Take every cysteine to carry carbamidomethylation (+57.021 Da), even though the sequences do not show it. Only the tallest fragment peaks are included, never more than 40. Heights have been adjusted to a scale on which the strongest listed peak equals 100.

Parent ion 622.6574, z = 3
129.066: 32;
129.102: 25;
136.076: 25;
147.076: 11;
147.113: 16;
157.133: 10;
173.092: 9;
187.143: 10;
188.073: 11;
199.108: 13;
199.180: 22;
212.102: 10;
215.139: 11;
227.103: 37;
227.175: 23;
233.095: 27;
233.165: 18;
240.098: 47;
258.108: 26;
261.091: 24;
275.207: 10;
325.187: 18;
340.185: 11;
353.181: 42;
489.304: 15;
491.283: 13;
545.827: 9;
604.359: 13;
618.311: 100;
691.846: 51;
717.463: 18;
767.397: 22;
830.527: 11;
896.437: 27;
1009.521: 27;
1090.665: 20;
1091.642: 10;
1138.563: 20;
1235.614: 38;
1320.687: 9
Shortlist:
  EQIIFPEIEYDKVDK (high)
Backbone bonds with an ion: 9 of 14
Order taken from the database: E1-Q2, Y10-D11, K12-D14
Ions assigned:
618.31,y10²⁺
691.85,y11²⁺
240.10,b2-H2O
353.18,b3-H2O
1235.61,y10
227.10,internal PE
896.44,y7
1009.52,y8
258.11,b2
129.10,y1-H2O
136.08,immonium Y
227.18,internal II
767.40,y6
199.18,internal II-CO
1138.56,y9
147.11,y1
489.30,y4
199.11,internal PE-CO
340.19,internal PEI

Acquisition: The peptides come from proteins digested with trypsin.